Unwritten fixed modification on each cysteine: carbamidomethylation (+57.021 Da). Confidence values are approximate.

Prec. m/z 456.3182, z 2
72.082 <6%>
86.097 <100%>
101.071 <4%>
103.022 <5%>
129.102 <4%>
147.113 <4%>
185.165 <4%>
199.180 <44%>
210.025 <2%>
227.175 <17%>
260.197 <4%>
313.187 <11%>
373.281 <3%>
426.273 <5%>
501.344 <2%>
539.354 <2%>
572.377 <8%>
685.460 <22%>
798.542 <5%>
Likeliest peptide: ILLAQILK 99%
Formula: C44H82N10O10; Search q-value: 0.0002; Protein's organism: Caenorhabditis elegans; Precursor neutral mass: 910.622 Da; Order taken from the database: none
Fragment assignments: y1 = 147.11; y2 = 260.20; y3 = 373.28; y4 = 501.34; y5 = 572.38; y6 = 685.46; y7 = 798.54; b2 = 227.18; b5 = 539.35; y1-H2O = 129.10; a2 = 199.18; LAQ internal = 313.19; LLAQ internal = 426.27; Imm-L/I = 86.10; Imm-Q = 101.07

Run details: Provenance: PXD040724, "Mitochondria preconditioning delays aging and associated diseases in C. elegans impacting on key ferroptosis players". Species: Caenorhabditis elegans. For digestion, trypsin was used. Instrument for these spectra: Q Exactive.